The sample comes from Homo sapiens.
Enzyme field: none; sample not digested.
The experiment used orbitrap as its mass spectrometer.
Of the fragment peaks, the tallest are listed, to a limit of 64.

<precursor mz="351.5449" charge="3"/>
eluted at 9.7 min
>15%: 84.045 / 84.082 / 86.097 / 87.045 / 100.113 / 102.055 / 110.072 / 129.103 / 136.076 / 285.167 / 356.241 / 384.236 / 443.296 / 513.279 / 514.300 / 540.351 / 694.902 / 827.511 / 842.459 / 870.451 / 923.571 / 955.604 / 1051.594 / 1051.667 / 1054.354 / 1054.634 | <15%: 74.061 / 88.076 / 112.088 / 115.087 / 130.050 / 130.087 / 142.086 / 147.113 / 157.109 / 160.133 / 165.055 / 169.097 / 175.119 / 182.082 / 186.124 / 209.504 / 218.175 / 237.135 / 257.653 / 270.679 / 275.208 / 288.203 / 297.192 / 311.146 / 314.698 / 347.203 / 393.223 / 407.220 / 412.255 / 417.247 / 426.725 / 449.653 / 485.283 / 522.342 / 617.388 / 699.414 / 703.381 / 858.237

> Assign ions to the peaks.
147.113 → y1
74.061 → y1++
275.208 → y2
443.296 → y4
540.351 → y5
270.679 → y5++
285.167 → b2
384.236 → b3
513.279 → b4
129.103 → y1-H2O
130.087 → y1-NH3
356.241 → a3
485.283 → a4
84.045 → immonium E-H2O
84.082 → immonium K-NH3
102.055 → immonium E
112.088 → immonium R-NH3

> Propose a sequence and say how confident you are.
RQVEPPAKK
ID confidence: 99%
Could also be: -

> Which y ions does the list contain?
y1, y2, y4 and y5.

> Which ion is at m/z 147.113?
That's y1 at m/z 147.113, in other words the last residue (K), charge 1+.

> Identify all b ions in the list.
b2, b3 and b4.